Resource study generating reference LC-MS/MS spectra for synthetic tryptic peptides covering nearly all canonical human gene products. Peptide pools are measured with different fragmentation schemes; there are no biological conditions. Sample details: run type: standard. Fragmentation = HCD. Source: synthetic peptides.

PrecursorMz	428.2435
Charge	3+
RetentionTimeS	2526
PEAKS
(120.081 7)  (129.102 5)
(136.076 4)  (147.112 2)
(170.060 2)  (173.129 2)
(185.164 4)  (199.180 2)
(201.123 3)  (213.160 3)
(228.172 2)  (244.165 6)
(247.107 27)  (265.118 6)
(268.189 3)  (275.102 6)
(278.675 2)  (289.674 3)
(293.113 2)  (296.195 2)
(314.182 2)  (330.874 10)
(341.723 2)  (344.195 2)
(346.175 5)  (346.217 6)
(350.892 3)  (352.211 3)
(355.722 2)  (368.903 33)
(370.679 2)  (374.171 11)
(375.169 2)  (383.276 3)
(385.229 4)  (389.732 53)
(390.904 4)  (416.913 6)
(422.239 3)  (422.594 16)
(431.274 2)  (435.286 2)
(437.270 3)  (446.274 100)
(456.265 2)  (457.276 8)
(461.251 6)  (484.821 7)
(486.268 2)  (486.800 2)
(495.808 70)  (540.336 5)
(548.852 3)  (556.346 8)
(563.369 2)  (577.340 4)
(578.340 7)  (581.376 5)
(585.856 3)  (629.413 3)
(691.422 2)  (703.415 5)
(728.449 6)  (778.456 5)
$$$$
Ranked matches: {"EYVLSLFQRK": "near certain, 99%"}
Molecular formula: C60H95N15O16
Mass error: +0.4 ppm
Explained intensity: 63%
Bonds covered: 8 of 9
Explained peaks:
* 147.112 = y1
* 431.274 = y3
* 578.340 = y4
* 289.674 = y4^2+
* 691.422 = y5
* 346.217 = y5^2+
* 778.456 = y6
* 389.732 = y6^2+
* 446.274 = y7^2+
* 495.808 = y8^2+
* 330.874 = y8^3+
* 577.340 = y9^2+
* 385.229 = y9^3+
* 293.113 = b2
* 129.102 = y1-H2O
* 437.270 = y7-H2O^2+
* 486.800 = y8-H2O^2+
* 275.102 = b2-H2O
* 374.171 = b3-H2O
* 265.118 = a2
* 422.239 = p-H2O^3+
* 173.129 = internal LS-CO
* 185.164 = internal VL-CO
* 201.123 = internal LS
* 213.160 = internal VL
* 120.081 = F immonium
* 136.076 = Y immonium